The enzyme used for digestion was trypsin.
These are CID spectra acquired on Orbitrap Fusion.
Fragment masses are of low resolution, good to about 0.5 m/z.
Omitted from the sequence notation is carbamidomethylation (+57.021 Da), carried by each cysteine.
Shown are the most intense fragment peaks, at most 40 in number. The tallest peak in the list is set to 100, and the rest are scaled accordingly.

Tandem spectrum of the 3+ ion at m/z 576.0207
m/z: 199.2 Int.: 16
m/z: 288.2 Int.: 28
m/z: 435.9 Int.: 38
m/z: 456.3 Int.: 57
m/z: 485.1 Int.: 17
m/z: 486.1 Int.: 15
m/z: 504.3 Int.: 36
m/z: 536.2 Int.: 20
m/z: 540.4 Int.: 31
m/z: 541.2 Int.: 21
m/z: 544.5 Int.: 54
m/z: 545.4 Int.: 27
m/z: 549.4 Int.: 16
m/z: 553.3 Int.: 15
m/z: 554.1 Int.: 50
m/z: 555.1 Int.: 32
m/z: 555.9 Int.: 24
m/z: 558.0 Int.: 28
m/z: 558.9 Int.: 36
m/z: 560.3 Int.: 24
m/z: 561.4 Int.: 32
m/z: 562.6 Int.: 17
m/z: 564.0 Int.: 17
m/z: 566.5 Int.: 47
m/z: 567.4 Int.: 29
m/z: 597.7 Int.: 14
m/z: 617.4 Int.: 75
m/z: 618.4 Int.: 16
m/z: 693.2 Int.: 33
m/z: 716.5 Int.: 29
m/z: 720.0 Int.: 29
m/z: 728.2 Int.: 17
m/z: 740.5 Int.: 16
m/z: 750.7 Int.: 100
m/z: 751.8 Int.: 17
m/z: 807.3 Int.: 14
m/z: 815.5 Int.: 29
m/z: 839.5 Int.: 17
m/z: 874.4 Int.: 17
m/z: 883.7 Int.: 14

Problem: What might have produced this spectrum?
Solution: {"IIDKRGIDVVLSELR": "99%"}

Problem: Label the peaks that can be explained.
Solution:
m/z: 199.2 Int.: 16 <a2>
m/z: 288.2 Int.: 28 <y2>
m/z: 435.9 Int.: 38 <none>
m/z: 456.3 Int.: 57 <b8++>
m/z: 485.1 Int.: 17 <none>
m/z: 486.1 Int.: 15 <none>
m/z: 504.3 Int.: 36 <y4>
m/z: 536.2 Int.: 20 <none>
m/z: 540.4 Int.: 31 <none>
m/z: 541.2 Int.: 21 <none>
m/z: 544.5 Int.: 54 <none>
m/z: 545.4 Int.: 27 <none>
m/z: 549.4 Int.: 16 <none>
m/z: 553.3 Int.: 15 <none>
m/z: 554.1 Int.: 50 <none>
m/z: 555.1 Int.: 32 <none>
m/z: 555.9 Int.: 24 <none>
m/z: 558.0 Int.: 28 <none>
m/z: 558.9 Int.: 36 <none>
m/z: 560.3 Int.: 24 <none>
m/z: 561.4 Int.: 32 <none>
m/z: 562.6 Int.: 17 <none>
m/z: 564.0 Int.: 17 <none>
m/z: 566.5 Int.: 47 <none>
m/z: 567.4 Int.: 29 <none>
m/z: 597.7 Int.: 14 <none>
m/z: 617.4 Int.: 75 <y5>
m/z: 618.4 Int.: 16 <y5 isotope>
m/z: 693.2 Int.: 33 <y12++>
m/z: 716.5 Int.: 29 <y6>
m/z: 720.0 Int.: 29 <b13++>
m/z: 728.2 Int.: 17 <none>
m/z: 740.5 Int.: 16 <none>
m/z: 750.7 Int.: 100 <y13++>
m/z: 751.8 Int.: 17 <none>
m/z: 807.3 Int.: 14 <y14++>
m/z: 815.5 Int.: 29 <y7>
m/z: 839.5 Int.: 17 <none>
m/z: 874.4 Int.: 17 <none>
m/z: 883.7 Int.: 14 <none>